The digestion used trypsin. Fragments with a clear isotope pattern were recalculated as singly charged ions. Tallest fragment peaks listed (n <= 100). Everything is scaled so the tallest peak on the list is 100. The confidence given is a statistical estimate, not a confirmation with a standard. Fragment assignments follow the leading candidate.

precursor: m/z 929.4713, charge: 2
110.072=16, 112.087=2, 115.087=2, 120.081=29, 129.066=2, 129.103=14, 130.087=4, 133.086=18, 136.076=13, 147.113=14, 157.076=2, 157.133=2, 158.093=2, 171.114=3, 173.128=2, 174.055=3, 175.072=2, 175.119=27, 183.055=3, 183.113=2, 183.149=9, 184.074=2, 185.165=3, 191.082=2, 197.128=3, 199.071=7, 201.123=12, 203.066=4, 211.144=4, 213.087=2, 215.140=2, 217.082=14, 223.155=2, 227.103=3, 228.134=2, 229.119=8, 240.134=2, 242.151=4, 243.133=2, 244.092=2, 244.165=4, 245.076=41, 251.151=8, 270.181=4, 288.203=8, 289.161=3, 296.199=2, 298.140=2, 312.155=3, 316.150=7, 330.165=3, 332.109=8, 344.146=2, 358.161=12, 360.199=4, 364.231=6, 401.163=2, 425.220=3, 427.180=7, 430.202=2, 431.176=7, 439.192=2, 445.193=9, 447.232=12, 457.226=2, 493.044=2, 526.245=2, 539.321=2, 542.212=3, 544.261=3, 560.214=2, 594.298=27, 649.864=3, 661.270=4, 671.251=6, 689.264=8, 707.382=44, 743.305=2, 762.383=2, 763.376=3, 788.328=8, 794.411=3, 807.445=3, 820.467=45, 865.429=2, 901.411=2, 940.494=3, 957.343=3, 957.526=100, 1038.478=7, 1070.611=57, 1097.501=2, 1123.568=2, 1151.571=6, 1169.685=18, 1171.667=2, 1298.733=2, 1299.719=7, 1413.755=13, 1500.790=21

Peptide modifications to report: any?
Yes, this peptide has deamidation on N1.

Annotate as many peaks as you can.
175.119 → y1
289.161 → y2
360.199 → y3
447.232 → y4
594.298 → y5
707.382 → y6
820.467 → y7
957.526 → y8
1070.611 → y9
1169.685 → y10
1298.733 → y11
649.864 → y11^2
1413.755 → y12
1500.790 → y13
807.445 → y14^2
245.076 → b2
358.161 → b3
445.193 → b4
560.214 → b5
689.264 → b6
788.328 → b7
901.411 → b8
1038.478 → b9
1151.571 → b10
158.093 → y1-NH3
430.202 → y4-NH3
940.494 → y8-NH3
427.180 → b4-H2O
542.212 → b5-H2O
671.251 → b6-H2O
217.082 → a2
330.165 → a3
661.270 → a6
1123.568 → a10
173.128 → internal-LS-CO
175.072 → internal-SD-CO
183.113 → internal-LS-H2O
201.123 → internal-LS
203.066 → internal-SD
215.140 → internal-EL-CO
223.155 → internal-IH-CO
229.119 → internal-EV
243.133 → internal-EL
251.151 → internal-IH
298.140 → internal-LSD-H2O
316.150 → internal-LSD
332.109 → internal-SDE
344.146 → internal-DEV
431.176 → internal-SDEV
457.226 → internal-DEVI
110.072 → imm(H)
112.087 → imm(R-NH3)
120.081 → imm(F)

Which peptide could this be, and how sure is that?
N[Deamidated]ELSDEVIHLLFSANR
Posterior probability: 99%
Alternative assignments: none in contention

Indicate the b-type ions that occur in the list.
b2, b3, b4, b5, b6, b7, b8, b9 and b10.